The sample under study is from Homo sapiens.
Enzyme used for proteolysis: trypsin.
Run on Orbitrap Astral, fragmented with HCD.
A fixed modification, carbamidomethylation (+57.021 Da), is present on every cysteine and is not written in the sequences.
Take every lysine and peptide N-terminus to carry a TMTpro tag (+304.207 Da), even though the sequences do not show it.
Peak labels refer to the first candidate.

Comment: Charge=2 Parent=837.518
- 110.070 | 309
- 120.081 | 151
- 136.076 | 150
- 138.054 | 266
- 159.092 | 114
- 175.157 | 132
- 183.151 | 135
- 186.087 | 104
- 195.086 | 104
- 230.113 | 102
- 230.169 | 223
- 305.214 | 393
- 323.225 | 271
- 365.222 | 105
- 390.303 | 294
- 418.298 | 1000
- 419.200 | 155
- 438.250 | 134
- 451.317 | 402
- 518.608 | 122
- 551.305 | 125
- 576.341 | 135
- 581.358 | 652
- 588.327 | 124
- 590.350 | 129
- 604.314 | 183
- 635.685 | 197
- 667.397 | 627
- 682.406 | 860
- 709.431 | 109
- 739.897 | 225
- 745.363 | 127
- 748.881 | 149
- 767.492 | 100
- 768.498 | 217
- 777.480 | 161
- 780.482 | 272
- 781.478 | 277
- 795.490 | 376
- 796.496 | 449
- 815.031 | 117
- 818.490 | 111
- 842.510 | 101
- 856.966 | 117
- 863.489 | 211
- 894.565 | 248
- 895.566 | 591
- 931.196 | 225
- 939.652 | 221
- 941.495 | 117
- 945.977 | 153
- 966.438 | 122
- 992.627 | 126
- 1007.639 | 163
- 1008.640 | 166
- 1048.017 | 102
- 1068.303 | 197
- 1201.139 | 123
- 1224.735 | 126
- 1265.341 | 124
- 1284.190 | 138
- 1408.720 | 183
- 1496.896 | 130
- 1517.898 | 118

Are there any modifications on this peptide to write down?
None to report.

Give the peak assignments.
- y1 +K, 451.317
- y3 +TD, 667.397
- y4 +I, 780.482
- y6 +LV, 992.627
- b1 +L, 418.298
- b2 +Y, 581.358
- b3 +T, 682.406
- b4 +L, 795.490
- b5 +V, 894.565
- b6 +I, 1007.639
- b4-H2O, 777.480
- a1, 390.303
- a4, 767.492
- imm. Y, 136.076
- tag ion, 305.214
- b6 isotope, 1008.640

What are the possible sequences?
LYTLVITDK
Estimated confidence: very strong, 99%
Runners-up: none